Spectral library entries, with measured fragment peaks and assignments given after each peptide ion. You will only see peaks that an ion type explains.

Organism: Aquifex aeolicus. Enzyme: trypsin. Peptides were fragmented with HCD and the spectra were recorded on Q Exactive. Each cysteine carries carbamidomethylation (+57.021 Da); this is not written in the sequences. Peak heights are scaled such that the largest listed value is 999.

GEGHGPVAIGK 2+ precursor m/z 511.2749
157.134	105 = internal AI-CO;
159.077	118 = a2+;
167.093	142 = internal GH-CO;
185.129	59 = internal AI;
186.124	210 = y2-H2O+;
187.071	100 = b2+;
187.108	90 = y2-NH3+;
195.088	174 = internal GH;
197.130	34 = internal PV;
204.135	999 = y2+;
244.165	295 = y5++;
252.108	36 = internal GHG;
268.164	45 = internal PVA;
317.219	320 = y3+;
325.188	96 = internal GPVA;
353.157	322 = a4+;
381.151	210 = b4+;
388.257	145 = y4+;
389.733	335 = y8++;
410.179	59 = a5+;
418.243	267 = y9++;
438.174	280 = b5+;
438.272	82 = internal PVAIG;
482.767	39 = y10++;
502.269	203 = prec-H2O++;
584.377	220 = y6+;
606.299	100 = a7+;
634.299	170 = b7+;
641.400	645 = y7+;
677.333	89 = a8+;
687.320	121 = b8-H2O+;
705.332	676 = b8+;
778.466	62 = y8+;
790.421	74 = a9+;
800.411	86 = b9-H2O+;
818.416	359 = b9+;
835.481	150 = y9+;
875.442	98 = b10+
Certainty: firm